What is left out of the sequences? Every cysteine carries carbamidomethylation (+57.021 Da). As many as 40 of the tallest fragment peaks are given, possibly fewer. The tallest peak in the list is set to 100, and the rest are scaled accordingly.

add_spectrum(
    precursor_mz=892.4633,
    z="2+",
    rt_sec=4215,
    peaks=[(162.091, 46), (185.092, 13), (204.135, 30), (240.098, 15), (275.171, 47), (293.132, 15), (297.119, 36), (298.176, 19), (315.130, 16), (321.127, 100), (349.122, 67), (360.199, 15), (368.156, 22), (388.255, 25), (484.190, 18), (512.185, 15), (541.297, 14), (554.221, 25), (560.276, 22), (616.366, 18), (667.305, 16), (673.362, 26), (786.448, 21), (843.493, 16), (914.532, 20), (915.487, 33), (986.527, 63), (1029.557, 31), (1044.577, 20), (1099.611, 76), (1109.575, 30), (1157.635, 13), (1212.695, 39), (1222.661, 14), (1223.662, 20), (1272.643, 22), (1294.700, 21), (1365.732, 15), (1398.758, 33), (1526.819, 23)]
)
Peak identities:
* 360.199 = y4+
* 560.276 = y6+ +AE
* 673.362 = y7+ +L
* 786.448 = y8+ +I
* 915.487 = y9+ +E
* 986.527 = y10+ +A
* 1099.611 = y11+ +L
* 1212.695 = y12+ +I
* 1398.758 = y14+ +GE
* 1526.819 = y16+ +GA
* 315.130 = b3+ +EQG
* 240.098 = b2-H2O+
* 297.119 = b3-H2O+
* 368.156 = b4-H2O+
* 554.221 = b6-H2O+
* 667.305 = b7-H2O+
Putative peptide: EQGAGEILAEILAEAGRG
Confidence: 0.99
Other possibilities: -
PTMs: none
Chemical formula: C75H126N22O28
Monoisotopic mass: 1782.9112 Da
Precursor error: +0.5 ppm
Explained intensity: 42%
Bond coverage: 11 of 17
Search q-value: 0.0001
Taxon: Synechocystis sp.
Precursor neutral mass: 1782.912 Da

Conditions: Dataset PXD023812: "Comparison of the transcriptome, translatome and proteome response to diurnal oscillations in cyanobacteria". The biological source of the sample is Synechocystis sp. PCC 6803 substr. GT-I. Sample details: strain: PCC 6803 substrain GT-I; material: cells; medium: BG-11; setting: turbidostat photobioreactor, artificial day-night light regime, 7% CO2. Proteins were cut into peptides with trypsin. Spectra were recorded on Q Exactive HF using HCD fragmentation.